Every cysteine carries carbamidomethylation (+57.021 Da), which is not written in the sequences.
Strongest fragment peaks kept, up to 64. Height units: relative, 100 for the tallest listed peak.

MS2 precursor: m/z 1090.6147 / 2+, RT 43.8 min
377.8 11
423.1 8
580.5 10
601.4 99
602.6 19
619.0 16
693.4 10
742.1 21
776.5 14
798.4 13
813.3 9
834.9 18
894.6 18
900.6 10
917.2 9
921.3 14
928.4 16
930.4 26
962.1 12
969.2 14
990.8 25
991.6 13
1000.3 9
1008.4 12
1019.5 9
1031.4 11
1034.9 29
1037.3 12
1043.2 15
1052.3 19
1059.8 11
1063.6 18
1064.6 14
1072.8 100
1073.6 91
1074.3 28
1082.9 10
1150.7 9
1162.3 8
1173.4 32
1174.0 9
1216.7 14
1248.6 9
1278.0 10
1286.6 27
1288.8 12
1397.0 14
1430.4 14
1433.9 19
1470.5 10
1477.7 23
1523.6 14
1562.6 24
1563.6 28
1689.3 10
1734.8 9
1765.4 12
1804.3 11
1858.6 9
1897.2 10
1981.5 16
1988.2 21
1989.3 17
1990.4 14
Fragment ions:
* 601.4 = y5
* 1173.4 = y11
* 1286.6 = y12
* 1988.2 = b20-H2O
* 894.6 = b9
* 1989.3 = b20-H2O M+1
* 693.4 = b7-NH3
* 1248.6 = b13-NH3
Best candidate: QASPNIVIALSGNKADLANKR 90%
Modified residues: none; Formula: C93H162N30O30; Calculated monoisotopic mass: 2179.2073 Da; Mass error: +3.5 ppm; Backbone bonds with an ion: 3 of 20; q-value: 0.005; Species: Homo sapiens; Precursor neutral mass: 2179.215 Da; Stretches of unproven order: Q1-A9, S11-D16, L17-R21

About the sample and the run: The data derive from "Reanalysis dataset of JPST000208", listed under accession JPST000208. The origin of the sample is Homo sapiens. The sample: material: cultured cells; health: colorectal cancer; mixed cell lines: SW480 (non-metastatic) and SW620 (metastatic). Enzyme used for proteolysis: trypsin. Instrument used: LTQ Orbitrap Velos. Fragment m/z values are accurate only to about 0.5.